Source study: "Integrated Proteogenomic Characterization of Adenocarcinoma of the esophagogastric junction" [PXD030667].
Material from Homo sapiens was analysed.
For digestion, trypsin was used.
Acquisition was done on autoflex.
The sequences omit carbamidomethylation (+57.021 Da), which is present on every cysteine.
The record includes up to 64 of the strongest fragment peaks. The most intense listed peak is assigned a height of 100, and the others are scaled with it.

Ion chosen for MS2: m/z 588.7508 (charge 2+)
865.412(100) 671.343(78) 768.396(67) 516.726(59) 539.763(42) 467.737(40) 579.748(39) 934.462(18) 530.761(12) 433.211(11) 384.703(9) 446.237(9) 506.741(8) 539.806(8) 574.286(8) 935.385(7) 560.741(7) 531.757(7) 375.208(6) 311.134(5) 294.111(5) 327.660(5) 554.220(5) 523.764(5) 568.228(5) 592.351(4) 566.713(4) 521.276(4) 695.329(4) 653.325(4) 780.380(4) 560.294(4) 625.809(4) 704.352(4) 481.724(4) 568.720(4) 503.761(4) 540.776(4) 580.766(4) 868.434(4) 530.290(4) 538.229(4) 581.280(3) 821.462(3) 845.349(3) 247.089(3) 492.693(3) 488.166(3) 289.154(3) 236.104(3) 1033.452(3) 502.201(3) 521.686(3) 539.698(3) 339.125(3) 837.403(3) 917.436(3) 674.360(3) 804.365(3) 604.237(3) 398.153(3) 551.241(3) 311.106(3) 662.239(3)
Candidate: GSPS(+79.97)PPQAEAR (0.99)
Theoretical neutral mass: 1175.4972 Da; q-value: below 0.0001; Protein's organism: Homo sapiens; Precursor neutral mass: 1175.487 Da; Order not fixed by the main ion series: G1-S2, A8-R11
Identified fragments:
311.134 b4-H3PO4
327.660 y6-NH3++
384.703 y7++
446.237 y4
467.737 y9-H3PO4++
516.726 y9++
539.763 prec-H3PO4++
551.241 y10-H2O++
574.286 y5
579.748 prec-H2O++
653.325 y6-H2O
671.343 y6
768.396 y7
837.403 y8-H3PO4
934.462 y9-H3PO4
935.385 y8